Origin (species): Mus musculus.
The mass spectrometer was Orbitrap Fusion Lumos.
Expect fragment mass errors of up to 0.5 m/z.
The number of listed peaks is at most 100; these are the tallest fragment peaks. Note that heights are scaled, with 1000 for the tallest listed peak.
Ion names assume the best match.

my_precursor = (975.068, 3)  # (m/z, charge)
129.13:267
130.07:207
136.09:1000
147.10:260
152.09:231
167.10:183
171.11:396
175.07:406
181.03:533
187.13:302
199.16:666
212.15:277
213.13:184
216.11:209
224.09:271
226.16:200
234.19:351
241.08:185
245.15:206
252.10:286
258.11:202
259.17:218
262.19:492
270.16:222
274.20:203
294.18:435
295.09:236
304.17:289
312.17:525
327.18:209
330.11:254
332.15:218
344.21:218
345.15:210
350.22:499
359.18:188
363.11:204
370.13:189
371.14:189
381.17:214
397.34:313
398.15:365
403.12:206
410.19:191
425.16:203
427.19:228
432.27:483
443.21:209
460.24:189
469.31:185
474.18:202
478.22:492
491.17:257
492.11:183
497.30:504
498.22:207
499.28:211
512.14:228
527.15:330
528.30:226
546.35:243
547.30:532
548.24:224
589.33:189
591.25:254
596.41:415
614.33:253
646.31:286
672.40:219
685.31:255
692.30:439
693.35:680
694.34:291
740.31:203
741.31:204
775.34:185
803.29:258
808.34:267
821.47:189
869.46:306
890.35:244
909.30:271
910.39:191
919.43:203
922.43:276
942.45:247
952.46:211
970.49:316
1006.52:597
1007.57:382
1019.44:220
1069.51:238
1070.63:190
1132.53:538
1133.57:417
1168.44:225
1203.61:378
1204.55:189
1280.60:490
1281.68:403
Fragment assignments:
ion	m/z
b2 or y1-H2O	129.13
y1	147.10
y2-H2O	216.11
y2	234.19
b3	258.11
b4-H3PO4	327.18
y3	363.11
b5-H3PO4	398.15
b4	425.16
y4-H2O	460.24
y4	478.22
b6-H3PO4	527.15
y5	591.25
b7-H3PO4	614.33
b8-H3PO4	685.31
y6	692.30
y7	821.47
y8	922.43
b19-H3PO4²⁺	952.46
y9	1069.51
y9 iso1	1070.63
y11	1280.60
y11 iso1	1281.68
Best hit: GAES[+79.9663]AESADAAIM[+15.9949]NNDPNFTETIDESK
Probability: 85%
Could also be: GAESAES[+79.9663]ADAAIM[+15.9949]NNDPNFTETIDESK (15%)
Localization is not certain.
PTMs: phosphorylation on S4 and oxidation on M13; Bond coverage: 12 of 26; Protein match: Contactin-associated protein-like 2 (Cntnap2, Q9CPW0); Protein positions: 1301-1327; Residues whose order the peaks leave open: G1-E3, A5-D16, P17-N18